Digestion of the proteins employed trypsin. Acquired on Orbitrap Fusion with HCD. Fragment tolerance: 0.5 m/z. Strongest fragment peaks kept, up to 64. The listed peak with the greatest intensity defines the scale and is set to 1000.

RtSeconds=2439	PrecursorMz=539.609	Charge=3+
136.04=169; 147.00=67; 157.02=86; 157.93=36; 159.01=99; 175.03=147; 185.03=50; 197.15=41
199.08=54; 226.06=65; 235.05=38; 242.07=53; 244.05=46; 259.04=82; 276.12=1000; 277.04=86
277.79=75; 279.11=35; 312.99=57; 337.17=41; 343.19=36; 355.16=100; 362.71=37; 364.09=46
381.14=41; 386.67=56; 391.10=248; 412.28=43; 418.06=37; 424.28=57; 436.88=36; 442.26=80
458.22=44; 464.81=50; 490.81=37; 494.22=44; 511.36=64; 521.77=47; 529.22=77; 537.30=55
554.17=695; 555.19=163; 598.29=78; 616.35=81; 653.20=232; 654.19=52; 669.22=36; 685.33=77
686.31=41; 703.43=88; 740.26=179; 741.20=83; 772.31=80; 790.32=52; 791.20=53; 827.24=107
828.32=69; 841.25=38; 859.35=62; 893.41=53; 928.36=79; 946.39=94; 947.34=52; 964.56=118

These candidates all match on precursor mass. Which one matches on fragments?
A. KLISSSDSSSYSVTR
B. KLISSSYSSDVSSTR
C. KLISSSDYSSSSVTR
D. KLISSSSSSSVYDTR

D, sequence KLISSSSSSSVYDTR.

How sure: 99%
Peak identities: 136.04 [immonium Y] | 157.02 [y1-H2O] | 175.03 [y1] | 242.07 [b2] | 259.04 [y2-NH3] | 276.12 [y2] | 337.17 [b3-H2O] | 355.16 [b3] | 391.10 [y3] | 424.28 [b4-H2O] | 442.26 [b4] | 529.22 [b5] | 554.17 [y4] | 555.19 [y4 isotope] | 598.29 [b6-H2O] | 616.35 [b6] | 653.20 [y5] | 654.19 [y5 isotope] | 685.33 [b7-H2O] | 703.43 [b7] | 740.26 [y6] | 741.20 [y6 isotope] | 772.31 [b8-H2O] | 790.32 [b8] | 827.24 [y7] | 828.32 [y7 isotope] | 859.35 [b9-H2O] | 946.39 [b10-H2O] | 964.56 [b10]